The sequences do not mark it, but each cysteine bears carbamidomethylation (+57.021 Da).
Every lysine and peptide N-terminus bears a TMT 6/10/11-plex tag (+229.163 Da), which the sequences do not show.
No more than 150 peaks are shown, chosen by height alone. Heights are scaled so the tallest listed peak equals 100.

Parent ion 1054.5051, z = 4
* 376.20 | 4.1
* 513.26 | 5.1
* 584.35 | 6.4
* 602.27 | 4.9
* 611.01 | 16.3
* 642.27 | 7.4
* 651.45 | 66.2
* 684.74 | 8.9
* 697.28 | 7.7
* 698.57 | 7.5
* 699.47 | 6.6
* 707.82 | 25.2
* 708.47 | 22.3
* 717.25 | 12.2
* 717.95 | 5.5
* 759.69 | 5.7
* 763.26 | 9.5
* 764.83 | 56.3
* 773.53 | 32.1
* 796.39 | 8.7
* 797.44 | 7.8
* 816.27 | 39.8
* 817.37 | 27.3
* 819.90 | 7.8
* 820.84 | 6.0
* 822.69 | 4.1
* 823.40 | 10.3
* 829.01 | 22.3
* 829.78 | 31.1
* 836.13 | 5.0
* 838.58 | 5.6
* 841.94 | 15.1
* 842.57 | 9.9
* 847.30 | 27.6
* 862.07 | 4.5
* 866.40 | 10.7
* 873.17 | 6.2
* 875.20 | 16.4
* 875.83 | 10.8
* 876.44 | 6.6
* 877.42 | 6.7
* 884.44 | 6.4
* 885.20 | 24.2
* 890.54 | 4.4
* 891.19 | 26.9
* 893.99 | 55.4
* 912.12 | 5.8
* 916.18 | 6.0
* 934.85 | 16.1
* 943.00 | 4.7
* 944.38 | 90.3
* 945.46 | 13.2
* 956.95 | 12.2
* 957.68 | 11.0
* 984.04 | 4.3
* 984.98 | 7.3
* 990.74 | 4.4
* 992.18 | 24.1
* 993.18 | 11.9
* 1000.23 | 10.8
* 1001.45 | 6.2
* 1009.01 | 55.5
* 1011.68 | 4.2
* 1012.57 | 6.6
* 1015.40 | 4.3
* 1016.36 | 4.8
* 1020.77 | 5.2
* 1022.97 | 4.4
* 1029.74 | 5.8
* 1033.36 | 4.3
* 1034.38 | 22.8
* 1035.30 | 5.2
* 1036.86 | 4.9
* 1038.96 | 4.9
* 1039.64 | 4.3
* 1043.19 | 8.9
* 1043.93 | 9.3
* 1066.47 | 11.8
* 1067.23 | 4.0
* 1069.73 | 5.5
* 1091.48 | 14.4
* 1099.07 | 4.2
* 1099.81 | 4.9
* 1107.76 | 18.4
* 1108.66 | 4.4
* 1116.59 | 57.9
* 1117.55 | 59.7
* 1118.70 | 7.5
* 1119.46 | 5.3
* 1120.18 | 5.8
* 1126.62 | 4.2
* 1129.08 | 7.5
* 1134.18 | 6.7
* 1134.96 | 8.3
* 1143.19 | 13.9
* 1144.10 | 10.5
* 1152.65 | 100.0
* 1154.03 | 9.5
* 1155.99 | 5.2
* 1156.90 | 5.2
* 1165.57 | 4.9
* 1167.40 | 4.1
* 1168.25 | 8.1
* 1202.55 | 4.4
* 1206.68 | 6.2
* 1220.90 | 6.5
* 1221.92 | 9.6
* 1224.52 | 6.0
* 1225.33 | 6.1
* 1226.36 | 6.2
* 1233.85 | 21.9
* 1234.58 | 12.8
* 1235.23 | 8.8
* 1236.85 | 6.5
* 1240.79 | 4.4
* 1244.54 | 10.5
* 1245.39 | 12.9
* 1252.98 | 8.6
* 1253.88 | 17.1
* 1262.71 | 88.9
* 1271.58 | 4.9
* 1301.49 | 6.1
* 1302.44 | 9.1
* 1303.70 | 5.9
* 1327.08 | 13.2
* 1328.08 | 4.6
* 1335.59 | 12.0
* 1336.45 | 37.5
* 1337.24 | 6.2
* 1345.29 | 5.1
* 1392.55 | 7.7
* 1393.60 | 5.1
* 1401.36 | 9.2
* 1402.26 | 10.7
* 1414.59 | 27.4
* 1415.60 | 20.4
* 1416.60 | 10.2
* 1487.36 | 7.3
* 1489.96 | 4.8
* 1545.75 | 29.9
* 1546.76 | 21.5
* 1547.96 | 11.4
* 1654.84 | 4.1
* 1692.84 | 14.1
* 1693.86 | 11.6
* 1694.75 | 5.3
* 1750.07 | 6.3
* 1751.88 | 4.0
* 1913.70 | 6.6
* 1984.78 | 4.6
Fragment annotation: y1 +K at 376.20 | y2 +H at 513.26 | y3 +A at 584.35 | y4 +L at 697.28 | y5 +V at 796.39 | y9 at 1220.90 | y9++ at 611.01 | y11++ +CM(ox) at 764.83 | y12++ +E at 829.01 | y15++ +ETE at 1009.01 | y19++ at 1233.85 | y20+++ +G at 841.94 | y22++ +MF at 1401.36 | b3 +NEE at 602.27 | b4 +D at 717.25 | b5 +V at 816.27 | b7 +GA at 944.38 | b10 +GDQ at 1244.54 | b11 +G at 1301.49 | b11++ at 651.45 | b12 +L at 1414.59 | b13 +M at 1545.75 | b13++ at 773.53 | b14 +F at 1692.84 | b18++ at 1043.19 | y18-H2O++ at 1143.19 | b19-H2O++ or y27+++ at 1091.48 | y17++ or b9 at 1116.59 | y21++ or b23-H2O++ at 1335.59 | b7 isotope at 945.46 | b12 isotope at 1415.60 | b14 isotope at 1693.86
Top candidate: NEEDVGAGDQGLMFGYATDETEECM(ox)PLTIVLAHK (99%)
Molecular formula: C175[13C]8H286N42[15N]2O63S3
Monoisotopic mass: 4213.9900 Da
Mass error: +0.3 ppm
Share of listed intensity explained: 35%
Cleavages seen: 20 of 33
Source protein: S-adenosylmethionine synthase isoform type-1 (Mat1a, Q91X83)

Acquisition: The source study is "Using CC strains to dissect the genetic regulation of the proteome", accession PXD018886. Species: Mus musculus. Experimental condition: material: liver; strain: Collaborative Cross inbred strains (mixed); mixed: 10 Collaborative Cross mice of both sexes plus pooled reference channel. The peptides come from proteins digested with trypsin. MS2 spectra: CID, acquired on Orbitrap Fusion Lumos. Fragment masses are of low resolution, good to about 0.5 m/z.